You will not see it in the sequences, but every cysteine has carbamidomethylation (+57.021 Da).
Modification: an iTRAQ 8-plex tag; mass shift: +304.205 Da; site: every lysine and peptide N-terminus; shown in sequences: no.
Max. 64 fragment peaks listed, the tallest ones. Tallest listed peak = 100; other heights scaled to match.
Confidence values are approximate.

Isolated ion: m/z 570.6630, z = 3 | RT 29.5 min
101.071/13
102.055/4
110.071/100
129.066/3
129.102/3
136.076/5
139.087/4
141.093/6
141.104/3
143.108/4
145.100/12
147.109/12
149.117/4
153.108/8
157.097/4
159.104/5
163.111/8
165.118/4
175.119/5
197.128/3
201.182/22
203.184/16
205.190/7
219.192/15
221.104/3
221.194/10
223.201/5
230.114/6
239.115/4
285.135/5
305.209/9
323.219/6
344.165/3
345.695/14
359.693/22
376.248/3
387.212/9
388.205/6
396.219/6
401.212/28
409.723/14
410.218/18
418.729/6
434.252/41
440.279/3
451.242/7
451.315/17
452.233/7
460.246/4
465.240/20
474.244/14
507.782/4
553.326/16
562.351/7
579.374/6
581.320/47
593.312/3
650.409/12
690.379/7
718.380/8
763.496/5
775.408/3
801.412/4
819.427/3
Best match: EFHTQLAQK (confident, 99%)
Modifications: only the fixed ones | Chemical formula: C63[13C]14H124N20[15N]2O21 | Monoisotopic mass: 1708.9722 Da | Mass error: -2.9 ppm | Intensity explained: 61% | Backbone bonds with an ion: 8 of 8
Fragment matches: 101.071 Q immonium; 102.055 E immonium; 110.071 H immonium; 221.104 HT-H2O internal; 230.114 TQ internal; 239.115 HT internal; 285.135 FH internal; 305.209 intact tag; 359.693 b3++; 401.212 b4-H2O++; 410.218 b4++; 434.252 b1+; 451.315 y1+; 465.240 b5-H2O++; 474.244 b5++; 553.326 a2+; 562.351 y2-NH3+; 579.374 y2+; 581.320 b2+; 650.409 y3+; 690.379 a3+; 718.380 b3+; 763.496 y4+; 801.412 b4-H2O+; 819.427 b4+

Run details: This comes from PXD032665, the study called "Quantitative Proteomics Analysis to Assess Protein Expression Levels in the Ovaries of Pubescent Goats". The sample under study is from Capra hircus. The sample: strain: Anhui white goat; material: ovary; itraq mix: prepubertal and pubertal ovaries. For digestion, trypsin was used. The measurements were made on Q Exactive HF.